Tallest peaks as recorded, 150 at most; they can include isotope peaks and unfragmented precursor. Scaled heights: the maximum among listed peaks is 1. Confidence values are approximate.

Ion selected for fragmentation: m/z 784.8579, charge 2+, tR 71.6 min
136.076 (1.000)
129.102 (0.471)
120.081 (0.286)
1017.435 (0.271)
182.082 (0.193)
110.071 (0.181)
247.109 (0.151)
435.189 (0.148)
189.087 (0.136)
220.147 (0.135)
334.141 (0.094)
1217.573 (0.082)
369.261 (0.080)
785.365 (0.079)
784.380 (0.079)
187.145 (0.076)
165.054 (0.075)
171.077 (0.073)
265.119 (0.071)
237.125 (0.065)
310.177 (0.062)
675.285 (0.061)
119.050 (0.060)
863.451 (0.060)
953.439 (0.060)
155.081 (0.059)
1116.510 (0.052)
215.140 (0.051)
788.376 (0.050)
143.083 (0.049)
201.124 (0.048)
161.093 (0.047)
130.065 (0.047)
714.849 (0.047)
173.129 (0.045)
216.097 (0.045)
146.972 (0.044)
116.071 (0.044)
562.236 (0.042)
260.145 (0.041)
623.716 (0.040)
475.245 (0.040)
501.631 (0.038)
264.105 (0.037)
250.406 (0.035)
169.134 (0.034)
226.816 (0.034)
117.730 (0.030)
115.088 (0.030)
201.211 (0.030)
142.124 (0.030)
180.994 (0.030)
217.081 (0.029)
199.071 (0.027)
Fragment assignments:
immonium Y: 136.08
y8: 1017.44
y1: 182.08
int TY-H2O: 247.11
b4-H2O: 435.19
b2: 189.09
b3-H2O: 334.14
y10: 1217.57
b2-H2O: 171.08
int TY: 265.12
int TY-CO: 237.13
y2: 310.18
y5: 675.29
y8-CH4SO: 953.44
y9: 1116.51
y6: 788.38
int TV: 201.12
a2: 161.09
int TV-CO: 173.13
int MK: 260.15
Top hit: STYTVNDLSM[Oxidation]MKY, 65% / STYTVNDLSMM[Oxidation]KY, 30%
Protein match: Carnosine N-methyltransferase (CARNMT1, Q8N4J0)

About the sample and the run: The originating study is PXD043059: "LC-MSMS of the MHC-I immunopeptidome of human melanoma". Sample: Homo sapiens. Recorded for this sample: extract: MHC class I immunoprecipitated peptides. The peptides were analyzed without enzymatic digestion. Data were collected on orbitrap.